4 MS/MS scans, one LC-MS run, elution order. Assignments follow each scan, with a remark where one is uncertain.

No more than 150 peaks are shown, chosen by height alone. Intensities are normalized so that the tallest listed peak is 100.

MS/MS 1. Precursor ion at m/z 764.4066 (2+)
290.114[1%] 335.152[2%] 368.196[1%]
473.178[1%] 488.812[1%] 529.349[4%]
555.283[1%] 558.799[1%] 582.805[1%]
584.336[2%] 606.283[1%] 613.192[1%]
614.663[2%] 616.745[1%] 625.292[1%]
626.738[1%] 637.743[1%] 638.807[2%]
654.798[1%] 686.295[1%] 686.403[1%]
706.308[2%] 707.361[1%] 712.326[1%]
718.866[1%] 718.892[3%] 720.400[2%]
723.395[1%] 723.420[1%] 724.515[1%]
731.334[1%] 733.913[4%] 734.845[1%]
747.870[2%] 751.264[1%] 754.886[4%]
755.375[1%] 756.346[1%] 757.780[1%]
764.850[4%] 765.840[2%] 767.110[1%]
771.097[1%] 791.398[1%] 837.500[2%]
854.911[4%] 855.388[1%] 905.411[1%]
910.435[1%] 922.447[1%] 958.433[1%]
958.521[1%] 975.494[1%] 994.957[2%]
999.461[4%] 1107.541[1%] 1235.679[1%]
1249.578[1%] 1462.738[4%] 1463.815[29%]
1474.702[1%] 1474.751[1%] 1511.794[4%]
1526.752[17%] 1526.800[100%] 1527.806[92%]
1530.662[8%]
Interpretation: M[+15.9949]AAAGVNRPDLLQR - uncertain
Assigned peaks:
| m/z | ion |
|---|---|
| 290.114 | b3 |
| 529.349 | y4 |
| 584.336 | y10++ |
| 723.420 | y6-H2O |
| 999.461 | b10 |
| 1527.806 | precursor |

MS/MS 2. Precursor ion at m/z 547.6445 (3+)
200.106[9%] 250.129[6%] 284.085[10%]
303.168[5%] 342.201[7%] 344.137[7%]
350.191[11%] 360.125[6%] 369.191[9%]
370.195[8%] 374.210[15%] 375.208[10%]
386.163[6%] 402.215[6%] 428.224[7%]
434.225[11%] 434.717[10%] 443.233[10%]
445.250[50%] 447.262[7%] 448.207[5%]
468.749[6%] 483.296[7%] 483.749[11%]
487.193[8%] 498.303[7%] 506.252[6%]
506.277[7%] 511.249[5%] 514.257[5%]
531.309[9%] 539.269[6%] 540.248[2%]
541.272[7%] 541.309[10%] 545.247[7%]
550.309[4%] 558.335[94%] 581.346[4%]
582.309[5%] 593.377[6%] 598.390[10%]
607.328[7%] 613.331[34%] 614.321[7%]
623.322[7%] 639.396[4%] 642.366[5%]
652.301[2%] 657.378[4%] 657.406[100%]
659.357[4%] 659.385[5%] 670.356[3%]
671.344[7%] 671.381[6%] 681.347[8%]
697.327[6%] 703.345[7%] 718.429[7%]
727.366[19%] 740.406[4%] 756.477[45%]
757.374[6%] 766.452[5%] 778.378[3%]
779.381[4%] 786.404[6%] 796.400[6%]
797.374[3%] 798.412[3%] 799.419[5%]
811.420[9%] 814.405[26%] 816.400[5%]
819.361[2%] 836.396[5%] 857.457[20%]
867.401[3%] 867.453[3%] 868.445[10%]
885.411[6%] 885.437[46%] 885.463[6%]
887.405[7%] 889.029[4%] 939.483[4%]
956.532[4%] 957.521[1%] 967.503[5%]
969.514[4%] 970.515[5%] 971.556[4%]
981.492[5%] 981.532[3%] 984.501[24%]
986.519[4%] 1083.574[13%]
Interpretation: LRGDVEGSAVVLAAGAR - probable
Formula: C69H121N23O23
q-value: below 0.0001
Protein match: Long-chain fatty acid transport protein (CCNA_02179, A0A0H3CA13)
Taxon: Caulobacter vibrioides
Assigned peaks:
| m/z | ion |
|---|---|
| 374.210 | y4 |
| 428.224 | y5-NH3 |
| 434.225 | b9-H2O++ |
| 434.717 | b9-NH3++ |
| 443.233 | b9++ |
| 445.250 | y5 |
| 483.749 | b10-H2O++ |
| 541.309 | b5 |
| 558.335 | y6 |
| 657.406 | y7 |
| 670.356 | b6 |
| 727.366 | b7 |
| 756.477 | y8 |
| 786.404 | a8 |
| 796.400 | b8-H2O |
| 797.374 | b8-NH3 |
| 814.405 | b8 |
| 885.437 | b9 |
| 967.503 | b10-NH3 |
| 971.556 | y11 |
| 984.501 | b10 |
| 1083.574 | b11 |

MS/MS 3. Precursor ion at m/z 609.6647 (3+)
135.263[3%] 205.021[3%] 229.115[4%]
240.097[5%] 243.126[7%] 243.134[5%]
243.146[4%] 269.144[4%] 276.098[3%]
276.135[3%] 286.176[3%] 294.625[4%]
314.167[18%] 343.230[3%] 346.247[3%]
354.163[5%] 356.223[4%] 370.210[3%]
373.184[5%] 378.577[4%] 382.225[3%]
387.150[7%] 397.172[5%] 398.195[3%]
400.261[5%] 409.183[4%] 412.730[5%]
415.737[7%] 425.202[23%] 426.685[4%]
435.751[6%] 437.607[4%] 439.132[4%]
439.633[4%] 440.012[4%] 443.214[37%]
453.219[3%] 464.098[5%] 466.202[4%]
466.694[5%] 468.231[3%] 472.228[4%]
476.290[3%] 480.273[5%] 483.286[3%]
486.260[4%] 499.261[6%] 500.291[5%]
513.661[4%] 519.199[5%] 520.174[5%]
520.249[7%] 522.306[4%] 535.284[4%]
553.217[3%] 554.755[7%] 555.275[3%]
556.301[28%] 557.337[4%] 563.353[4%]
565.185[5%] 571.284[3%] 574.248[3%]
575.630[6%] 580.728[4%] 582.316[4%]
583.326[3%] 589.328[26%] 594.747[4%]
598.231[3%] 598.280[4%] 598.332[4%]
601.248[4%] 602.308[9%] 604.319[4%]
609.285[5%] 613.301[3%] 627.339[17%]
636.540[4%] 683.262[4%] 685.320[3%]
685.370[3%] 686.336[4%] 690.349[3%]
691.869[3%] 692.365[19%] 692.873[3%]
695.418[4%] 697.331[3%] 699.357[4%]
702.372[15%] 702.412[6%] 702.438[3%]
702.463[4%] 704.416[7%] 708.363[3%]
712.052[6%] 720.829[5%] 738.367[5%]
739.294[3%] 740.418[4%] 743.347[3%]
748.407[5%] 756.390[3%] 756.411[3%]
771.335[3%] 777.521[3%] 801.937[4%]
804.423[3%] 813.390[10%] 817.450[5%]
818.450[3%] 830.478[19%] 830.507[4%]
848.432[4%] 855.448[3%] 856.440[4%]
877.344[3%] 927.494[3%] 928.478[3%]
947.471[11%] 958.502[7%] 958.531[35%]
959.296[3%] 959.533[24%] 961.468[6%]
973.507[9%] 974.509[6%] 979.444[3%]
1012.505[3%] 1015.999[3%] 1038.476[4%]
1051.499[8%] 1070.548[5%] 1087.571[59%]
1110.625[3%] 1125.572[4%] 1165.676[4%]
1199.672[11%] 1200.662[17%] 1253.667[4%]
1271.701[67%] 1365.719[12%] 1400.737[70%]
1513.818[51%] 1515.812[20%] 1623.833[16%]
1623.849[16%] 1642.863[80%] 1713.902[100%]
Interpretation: IAELEALEGAQINEAKK - secure
Formula: C79H135N21O28
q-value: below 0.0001
Protein match: Tyrosine--tRNA ligase (tyrS, B8GWL9)
Taxon: Caulobacter vibrioides
Assigned peaks:
| m/z | ion |
|---|---|
| 243.134 | internal EL |
| 286.176 | a3 |
| 314.167 | b3 |
| 346.247 | y3 |
| 370.210 | internal GAQI |
| 415.737 | y7++ |
| 443.214 | internal AELE |
| 535.284 | y10-H2O++ |
| 556.301 | b5 |
| 589.328 | y5 |
| 627.339 | b6 |
| 691.869 | y13-H2O++ |
| 692.365 | y13-NH3++ |
| 692.873 | y13-NH3++ isotope |
| 702.412 | y6 |
| 740.418 | b7 |
| 748.407 | y14-H2O++ |
| 830.478 | y7 |
| 848.432 | y16-H2O++ |
| 958.531 | y9 |
| 959.533 | y9 isotope |
| 1070.548 | y10-NH3 |
| 1087.571 | y10 |
| 1125.572 | b11 |
| 1200.662 | y11 |
| 1253.667 | y12-H2O |
| 1271.701 | y12 |
| 1400.737 | y13 |
| 1513.818 | y14 |
| 1642.863 | y15 |
| 1713.902 | y16 |

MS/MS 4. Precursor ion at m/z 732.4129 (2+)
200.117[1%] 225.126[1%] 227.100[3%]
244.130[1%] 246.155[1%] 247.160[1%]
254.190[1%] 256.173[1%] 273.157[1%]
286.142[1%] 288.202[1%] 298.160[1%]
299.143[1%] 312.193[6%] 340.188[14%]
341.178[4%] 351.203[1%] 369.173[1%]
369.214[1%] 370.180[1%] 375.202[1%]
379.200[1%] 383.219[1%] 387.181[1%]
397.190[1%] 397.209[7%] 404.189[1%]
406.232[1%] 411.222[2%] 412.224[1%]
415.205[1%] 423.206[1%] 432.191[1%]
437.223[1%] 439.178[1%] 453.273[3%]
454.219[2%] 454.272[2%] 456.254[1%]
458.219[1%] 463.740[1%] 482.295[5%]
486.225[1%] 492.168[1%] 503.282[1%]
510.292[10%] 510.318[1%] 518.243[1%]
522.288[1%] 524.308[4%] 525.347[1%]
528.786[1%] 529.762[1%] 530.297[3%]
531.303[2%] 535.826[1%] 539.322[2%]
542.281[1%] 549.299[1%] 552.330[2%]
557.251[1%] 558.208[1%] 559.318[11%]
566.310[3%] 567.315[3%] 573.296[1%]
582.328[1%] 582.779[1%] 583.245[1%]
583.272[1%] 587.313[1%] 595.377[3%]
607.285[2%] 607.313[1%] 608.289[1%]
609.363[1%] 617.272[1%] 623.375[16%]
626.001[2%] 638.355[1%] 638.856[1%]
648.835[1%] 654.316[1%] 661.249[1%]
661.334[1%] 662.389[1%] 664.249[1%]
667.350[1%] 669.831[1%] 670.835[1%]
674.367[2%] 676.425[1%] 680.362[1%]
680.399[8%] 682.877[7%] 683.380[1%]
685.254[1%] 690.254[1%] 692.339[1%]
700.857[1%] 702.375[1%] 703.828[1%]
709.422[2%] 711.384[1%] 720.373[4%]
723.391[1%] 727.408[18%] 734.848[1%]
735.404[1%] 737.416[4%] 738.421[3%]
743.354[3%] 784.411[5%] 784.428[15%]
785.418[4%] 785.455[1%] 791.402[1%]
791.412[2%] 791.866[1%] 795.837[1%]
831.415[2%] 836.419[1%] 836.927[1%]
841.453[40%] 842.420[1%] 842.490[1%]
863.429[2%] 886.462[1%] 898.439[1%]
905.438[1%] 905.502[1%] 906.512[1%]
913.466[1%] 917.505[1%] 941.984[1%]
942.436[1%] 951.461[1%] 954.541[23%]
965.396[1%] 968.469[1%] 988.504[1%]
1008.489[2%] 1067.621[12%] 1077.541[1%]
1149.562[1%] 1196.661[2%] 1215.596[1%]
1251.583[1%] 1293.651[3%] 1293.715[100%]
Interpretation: VAPEILGGPAPSSLR - secure
Formula: C65H110N18O20
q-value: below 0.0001
Protein match: EF-hand domain protein (CCNA_01238, A0A0H3C8Y9)
Taxon: Caulobacter vibrioides
Assigned peaks:
| m/z | ion |
|---|---|
| 227.100 | internal PE |
| 288.202 | y2 |
| 340.188 | internal PEI |
| 369.214 | a4 |
| 379.200 | b4-H2O |
| 397.209 | b4 |
| 411.222 | internal APEI |
| 412.224 | internal APEI isotope |
| 453.273 | internal PEIL |
| 482.295 | a5 |
| 510.292 | b5 |
| 559.318 | y5 |
| 567.315 | internal PEILGG |
| 595.377 | a6 |
| 623.375 | b6 |
| 638.355 | y13-H2O++ |
| 638.856 | y13-H2O++ isotope |
| 662.389 | b7-H2O |
| 674.367 | y14-NH3++ |
| 680.399 | b7 |
| 682.877 | y14++ |
| 683.380 | y14++ isotope |
| 709.422 | a8 |
| 727.408 | y7 |
| 737.416 | b8 |
| 738.421 | b8 isotope |
| 784.428 | y8 |
| 841.453 | y9 |
| 905.502 | b10 |
| 906.512 | b10 isotope |
| 954.541 | y10 |
| 1067.621 | y11 |
| 1196.661 | y12 |
| 1293.715 | y13 |
Likely interfering peptide: GDTLVDAAIGQM[+15.9949]GAK (2+, m/z 731.86): y6 607.285, y7 720.373, b8 743.354, y8 791.402, b10 913.466

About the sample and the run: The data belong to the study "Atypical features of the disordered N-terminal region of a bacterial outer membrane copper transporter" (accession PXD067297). Source species: Caulobacter vibrioides NA1000. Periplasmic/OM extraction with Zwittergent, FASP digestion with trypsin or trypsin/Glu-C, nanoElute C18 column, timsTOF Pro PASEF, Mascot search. The sample: strain: NA1000; medium: PYE. For digestion, trypsin was used. Spectrometer: timsTOF Pro.